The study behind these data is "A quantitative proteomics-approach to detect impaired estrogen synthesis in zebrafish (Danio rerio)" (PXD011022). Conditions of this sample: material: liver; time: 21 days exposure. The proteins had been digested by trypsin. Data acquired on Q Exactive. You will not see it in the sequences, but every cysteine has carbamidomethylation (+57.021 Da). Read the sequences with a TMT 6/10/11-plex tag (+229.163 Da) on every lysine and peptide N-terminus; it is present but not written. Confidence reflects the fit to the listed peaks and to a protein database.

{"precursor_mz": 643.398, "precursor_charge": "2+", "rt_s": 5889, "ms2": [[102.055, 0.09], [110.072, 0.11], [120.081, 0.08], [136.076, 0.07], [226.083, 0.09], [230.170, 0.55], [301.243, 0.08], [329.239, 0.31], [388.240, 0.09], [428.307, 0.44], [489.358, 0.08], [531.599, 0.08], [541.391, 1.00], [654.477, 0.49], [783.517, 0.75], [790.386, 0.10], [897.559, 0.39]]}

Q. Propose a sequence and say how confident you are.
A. VVLIENVASL
Confidence: almost certain, 99%

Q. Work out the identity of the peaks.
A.
329.239	b1
428.307	b2
541.391	b3
654.477	b4
783.517	b5
897.559	b6
301.243	a1
102.055	imm E
230.170	intact tag

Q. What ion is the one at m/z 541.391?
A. m/z: 541.391 | Ion: b3 | Description: the first 3 residues (VVL), charge 1+

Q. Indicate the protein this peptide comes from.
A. Glutathione peroxidase (gpx1a, A0A8M1N370), residues 30 to 39; the same sequence is also encoded elsewhere (other genes: 2).

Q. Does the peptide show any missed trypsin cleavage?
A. Count: 0.